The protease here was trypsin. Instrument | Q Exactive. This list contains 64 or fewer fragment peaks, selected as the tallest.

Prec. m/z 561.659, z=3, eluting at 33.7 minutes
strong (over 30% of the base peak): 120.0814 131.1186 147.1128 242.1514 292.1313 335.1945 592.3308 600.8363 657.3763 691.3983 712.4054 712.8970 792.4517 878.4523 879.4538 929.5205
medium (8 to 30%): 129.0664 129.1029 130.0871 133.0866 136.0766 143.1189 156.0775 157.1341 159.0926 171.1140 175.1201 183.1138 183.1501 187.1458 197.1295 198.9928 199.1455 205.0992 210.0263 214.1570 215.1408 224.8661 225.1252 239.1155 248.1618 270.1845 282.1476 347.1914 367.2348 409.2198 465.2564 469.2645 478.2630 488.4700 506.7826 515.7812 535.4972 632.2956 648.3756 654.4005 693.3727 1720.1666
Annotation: 147.1128 (y1 +K), 248.1618 (y2 +T), 335.1945 (y3 +S), 592.3308 (y6 +GSL), 691.3983 (y7 +V), 792.4517 (y8 +T), 929.5205 (y9 +H), 465.2564 (y9^2), 515.7812 (y10^2 +T), 600.8363 (y12^2 +GI), 657.3763 (y13^2 +L), 129.0664 (b2 +GA), 242.1514 (b3 +I), 129.1029 (y1-H2O), 130.0871 (y1-NH3), 159.0926 (y3-H2O^2), 506.7826 (y10-H2O^2), 648.3756 (y13-H2O^2), 712.4054 (y14-H2O^2), 712.8970 (y14-NH3^2), 214.1570 (a3), 143.1189 (internal LG-CO), 171.1140 (internal LG), 187.1458 (internal IT-CO), 197.1295 (internal IT-H2O), 215.1408 (internal IT), 239.1155 (internal TH), 409.2198 (internal GITH)
Matches:
- GAIQLGITHTVGSLSTK (0.99)
Formula: C73H127N21O24; Theoretical neutral mass: 1681.9363 Da; Precursor neutral mass: 1681.955 Da; Residues whose order the peaks leave open: G1-A2, G6-I7, G12-L14